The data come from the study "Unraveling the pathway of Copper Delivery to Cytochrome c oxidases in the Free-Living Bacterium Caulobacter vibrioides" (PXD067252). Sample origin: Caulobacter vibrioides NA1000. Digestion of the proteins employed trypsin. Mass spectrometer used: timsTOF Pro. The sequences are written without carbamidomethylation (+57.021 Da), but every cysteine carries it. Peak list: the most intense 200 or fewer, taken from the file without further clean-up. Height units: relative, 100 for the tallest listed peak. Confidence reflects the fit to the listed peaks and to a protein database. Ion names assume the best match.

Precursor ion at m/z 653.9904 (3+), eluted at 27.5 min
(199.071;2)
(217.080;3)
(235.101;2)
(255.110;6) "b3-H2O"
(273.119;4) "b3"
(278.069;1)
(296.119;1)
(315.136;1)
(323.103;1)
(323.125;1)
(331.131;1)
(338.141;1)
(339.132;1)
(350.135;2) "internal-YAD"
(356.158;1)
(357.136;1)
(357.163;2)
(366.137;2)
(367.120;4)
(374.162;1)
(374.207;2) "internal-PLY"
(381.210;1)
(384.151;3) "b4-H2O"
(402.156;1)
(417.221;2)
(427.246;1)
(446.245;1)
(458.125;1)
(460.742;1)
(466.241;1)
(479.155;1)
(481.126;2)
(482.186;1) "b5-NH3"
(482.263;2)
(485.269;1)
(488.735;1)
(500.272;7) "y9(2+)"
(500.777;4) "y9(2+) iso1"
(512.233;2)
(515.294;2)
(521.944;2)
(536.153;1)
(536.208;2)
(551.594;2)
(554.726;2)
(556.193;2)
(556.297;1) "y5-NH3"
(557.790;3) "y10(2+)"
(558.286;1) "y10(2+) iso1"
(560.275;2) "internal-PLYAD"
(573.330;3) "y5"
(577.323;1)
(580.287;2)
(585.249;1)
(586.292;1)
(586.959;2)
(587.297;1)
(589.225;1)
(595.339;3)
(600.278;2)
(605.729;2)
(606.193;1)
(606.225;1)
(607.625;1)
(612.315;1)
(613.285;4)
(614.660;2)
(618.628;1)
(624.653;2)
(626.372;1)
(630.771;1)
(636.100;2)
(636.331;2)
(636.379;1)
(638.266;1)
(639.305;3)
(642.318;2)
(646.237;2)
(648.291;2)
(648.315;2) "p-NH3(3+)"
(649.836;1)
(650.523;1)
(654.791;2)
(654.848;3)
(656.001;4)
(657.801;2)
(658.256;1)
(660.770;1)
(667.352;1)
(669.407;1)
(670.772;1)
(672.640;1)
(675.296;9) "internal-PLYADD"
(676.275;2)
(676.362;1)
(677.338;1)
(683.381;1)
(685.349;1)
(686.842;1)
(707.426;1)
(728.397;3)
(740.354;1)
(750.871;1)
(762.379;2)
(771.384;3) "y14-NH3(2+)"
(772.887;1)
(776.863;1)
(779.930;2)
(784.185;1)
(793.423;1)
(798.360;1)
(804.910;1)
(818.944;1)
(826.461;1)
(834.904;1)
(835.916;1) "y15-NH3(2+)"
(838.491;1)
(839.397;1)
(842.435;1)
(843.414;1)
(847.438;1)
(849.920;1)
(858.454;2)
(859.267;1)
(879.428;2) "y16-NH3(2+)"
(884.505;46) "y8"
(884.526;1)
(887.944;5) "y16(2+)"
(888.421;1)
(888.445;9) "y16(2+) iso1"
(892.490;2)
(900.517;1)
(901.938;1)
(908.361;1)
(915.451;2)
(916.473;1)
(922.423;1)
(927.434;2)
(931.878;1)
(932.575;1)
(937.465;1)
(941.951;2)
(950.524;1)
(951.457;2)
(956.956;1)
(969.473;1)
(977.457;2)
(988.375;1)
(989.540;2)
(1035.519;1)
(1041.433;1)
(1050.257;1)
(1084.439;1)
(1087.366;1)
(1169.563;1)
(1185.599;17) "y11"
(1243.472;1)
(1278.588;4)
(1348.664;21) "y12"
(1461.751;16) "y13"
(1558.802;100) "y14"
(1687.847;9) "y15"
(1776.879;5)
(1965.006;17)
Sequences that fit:
* ANSEPLYADDPTLAGNRR 99%
PTMs: none
Formula: C82H130N26O30
Precursor mass error: +2.4 ppm
Backbone bonds with an ion: 10 of 17
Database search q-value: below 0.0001
Taxon: Caulobacter vibrioides
Neutral mass: 1958.949 Da